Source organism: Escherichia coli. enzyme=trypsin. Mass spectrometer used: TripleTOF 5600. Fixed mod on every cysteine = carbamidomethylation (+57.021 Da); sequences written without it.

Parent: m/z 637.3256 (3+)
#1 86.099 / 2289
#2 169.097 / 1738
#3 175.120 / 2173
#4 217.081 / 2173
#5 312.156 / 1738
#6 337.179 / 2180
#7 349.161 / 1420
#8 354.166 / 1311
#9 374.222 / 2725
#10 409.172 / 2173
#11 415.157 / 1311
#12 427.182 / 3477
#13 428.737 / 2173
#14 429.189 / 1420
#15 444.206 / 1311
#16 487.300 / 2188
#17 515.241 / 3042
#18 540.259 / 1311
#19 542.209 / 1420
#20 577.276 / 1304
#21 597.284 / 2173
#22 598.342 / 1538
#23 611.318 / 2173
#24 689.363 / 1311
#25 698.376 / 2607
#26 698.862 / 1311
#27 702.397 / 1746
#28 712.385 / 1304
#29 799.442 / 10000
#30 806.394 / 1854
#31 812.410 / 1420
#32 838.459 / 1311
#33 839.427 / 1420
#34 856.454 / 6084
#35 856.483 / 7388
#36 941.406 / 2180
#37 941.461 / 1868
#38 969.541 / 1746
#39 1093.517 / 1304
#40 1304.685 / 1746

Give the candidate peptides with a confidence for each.
DTINAPAEELGPSQLAQR (0.99)

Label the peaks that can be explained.
175.120 [y1]; 374.222 [y3]; 487.300 [y4]; 702.397 [y6]; 799.442 [y7]; 856.454 [y8]; 428.737 [y8++]; 969.541 [y9]; 698.376 [y13++]; 217.081 [b2]; 444.206 [b4]; 515.241 [b5]; 941.406 [b9]; 598.342 [y5-NH3]; 838.459 [y8-H2O]; 839.427 [y8-NH3]; 689.363 [y13-H2O++]; 312.156 [b3-H2O]; 427.182 [b4-NH3]; 1093.517 [b11-H2O]; 169.097 [int AP]; 597.284 [int PAEELG]; 86.099 [imm. L/I]

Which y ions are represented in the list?
y1, y3, y4, y6, y7, y8, y9 and y13.

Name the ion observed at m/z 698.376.
What appears at m/z 698.376 is y13++, namely the last 13 residues (PAEELGPSQLAQR), charge 2+.

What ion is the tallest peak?
That peak, m/z 799.442, is y7: the last 7 residues (PSQLAQR), charge 1+.

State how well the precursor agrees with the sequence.
The m/z calculates to 637.3253, so the error is +0.4 ppm.